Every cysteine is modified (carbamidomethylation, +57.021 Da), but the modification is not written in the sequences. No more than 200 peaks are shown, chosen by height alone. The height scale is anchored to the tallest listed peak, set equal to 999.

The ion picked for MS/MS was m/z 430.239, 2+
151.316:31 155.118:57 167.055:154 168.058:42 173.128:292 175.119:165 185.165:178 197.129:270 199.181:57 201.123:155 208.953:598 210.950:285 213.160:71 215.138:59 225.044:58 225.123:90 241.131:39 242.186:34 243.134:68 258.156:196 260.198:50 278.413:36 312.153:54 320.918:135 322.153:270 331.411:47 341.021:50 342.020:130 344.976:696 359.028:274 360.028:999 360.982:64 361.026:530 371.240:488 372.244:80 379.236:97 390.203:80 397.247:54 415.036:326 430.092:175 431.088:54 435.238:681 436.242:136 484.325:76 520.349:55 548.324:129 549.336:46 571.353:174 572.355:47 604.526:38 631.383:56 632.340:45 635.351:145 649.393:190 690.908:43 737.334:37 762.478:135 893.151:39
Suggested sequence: (pyro)-QLSLLM(ox)R (99%)
Calculated mass: 858.4633 Da; Intensity explained: 31%; Backbone bonds with an ion: 5 of 6; Protein: ATP synthase subunit alpha (atpA, O66907); Protein positions: 273-279; Protein's organism: Aquifex aeolicus; Measured neutral mass: 858.463 Da
Peak annotations:
y3+	435.24
y3-CH4SO+	371.24
y2+	322.15
a2+	197.13
y2-CH4SO+	258.16
y5-CH4SO+	571.35
y1+	175.12
y5+	635.35
y3+ M+1	436.24
y4+	548.32
b2+	225.12
y3-CH4SO+ M+1	372.24
y4-CH4SO+	484.33
b3+	312.15
y5-CH4SO+ M+1	572.36

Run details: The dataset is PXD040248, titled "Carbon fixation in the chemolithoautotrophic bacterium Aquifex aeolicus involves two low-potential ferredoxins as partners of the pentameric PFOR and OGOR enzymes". The material is from Aquifex aeolicus. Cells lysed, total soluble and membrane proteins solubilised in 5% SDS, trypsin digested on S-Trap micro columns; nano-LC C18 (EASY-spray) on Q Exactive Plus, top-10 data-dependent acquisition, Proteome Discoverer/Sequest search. The sample: strain: VF5; material: cells; medium: SME mineral medium with thiosulfate under H2/CO2; time: late exponential phase; extract: total protein extract (5% SDS), S-Trap digestion. The peptides result from digestion with trypsin. The spectra were recorded with HCD fragmentation.